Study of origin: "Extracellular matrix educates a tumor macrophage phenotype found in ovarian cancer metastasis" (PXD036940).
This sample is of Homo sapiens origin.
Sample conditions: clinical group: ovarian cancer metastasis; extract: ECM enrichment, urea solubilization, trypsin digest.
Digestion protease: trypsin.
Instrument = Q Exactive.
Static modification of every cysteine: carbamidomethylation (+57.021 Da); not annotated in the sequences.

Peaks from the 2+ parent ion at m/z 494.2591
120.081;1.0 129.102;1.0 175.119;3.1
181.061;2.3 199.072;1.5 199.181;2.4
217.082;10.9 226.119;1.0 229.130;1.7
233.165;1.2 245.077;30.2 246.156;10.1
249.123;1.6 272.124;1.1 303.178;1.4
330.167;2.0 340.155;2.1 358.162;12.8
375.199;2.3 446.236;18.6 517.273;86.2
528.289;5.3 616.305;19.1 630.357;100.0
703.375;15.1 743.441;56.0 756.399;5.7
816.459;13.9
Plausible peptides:
- DELLAAEAR | confident
Mods: none
Elemental formula: C41H70N12O16
Mass error: +0.4 ppm
Share of listed intensity explained: 82%
Species: Homo sapiens
Precursor neutral mass: 986.504 Da
Cleavage: one end was not made by the enzyme
Fragment assignments: {"175.119": "y1", "246.156": "y2", "375.199": "y3", "446.236": "y4", "517.273": "y5", "630.357": "y6", "743.441": "y7", "245.077": "b2", "358.162": "b3", "229.130": "y2-NH3", "217.082": "a2", "330.167": "a3", "272.124": "int AAE"}